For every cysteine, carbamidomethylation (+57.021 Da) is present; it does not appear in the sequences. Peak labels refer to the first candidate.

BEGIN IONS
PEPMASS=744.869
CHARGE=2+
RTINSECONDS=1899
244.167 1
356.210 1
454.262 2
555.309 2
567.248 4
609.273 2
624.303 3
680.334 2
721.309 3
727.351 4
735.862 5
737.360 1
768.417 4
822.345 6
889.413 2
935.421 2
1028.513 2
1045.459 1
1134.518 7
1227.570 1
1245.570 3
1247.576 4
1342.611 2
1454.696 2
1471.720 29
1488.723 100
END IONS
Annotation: no assignments
Peptide: no reliable match
Precursor neutral mass: 1487.723 Da

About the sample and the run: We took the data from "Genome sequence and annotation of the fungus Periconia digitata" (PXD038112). Species of origin: Periconia digitata. Sample details: strain: Y3 (CNCM I-4278); material: mycelium. Digestion was done with trypsin. Acquisition was done on timsTOF Pro.